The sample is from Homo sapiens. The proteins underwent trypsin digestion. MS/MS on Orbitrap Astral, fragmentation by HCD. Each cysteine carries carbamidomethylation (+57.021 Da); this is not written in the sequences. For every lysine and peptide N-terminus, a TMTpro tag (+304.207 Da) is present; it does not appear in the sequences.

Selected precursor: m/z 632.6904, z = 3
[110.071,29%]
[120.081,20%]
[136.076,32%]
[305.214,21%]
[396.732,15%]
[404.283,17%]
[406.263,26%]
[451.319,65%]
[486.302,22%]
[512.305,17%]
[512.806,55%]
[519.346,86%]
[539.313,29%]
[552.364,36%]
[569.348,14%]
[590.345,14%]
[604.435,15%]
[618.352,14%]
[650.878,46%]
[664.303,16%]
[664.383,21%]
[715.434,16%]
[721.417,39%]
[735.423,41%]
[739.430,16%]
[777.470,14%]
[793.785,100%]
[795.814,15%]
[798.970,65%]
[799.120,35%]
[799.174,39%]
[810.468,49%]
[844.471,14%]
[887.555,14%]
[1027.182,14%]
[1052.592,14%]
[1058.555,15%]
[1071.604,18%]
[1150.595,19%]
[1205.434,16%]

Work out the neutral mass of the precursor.
First m/z − 1.00728, then × 3: 1895.049 Da.

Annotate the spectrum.
451.319: y1; 552.364: y2; 715.434: y3; 844.471: y4; 539.313: b2; 739.430: b4; 810.468: b5; 1052.592: b7; 721.417: b4-18; 120.081: immonium F; 136.076: immonium Y; 305.214: tag ion

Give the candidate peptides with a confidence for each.
SFLSALEEYTK, secure

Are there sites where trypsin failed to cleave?
None present.

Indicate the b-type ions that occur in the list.
b2, b4, b5 and b7.

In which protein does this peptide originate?
Apolipoprotein A-I (APOA1, P02647), residues 252 to 262.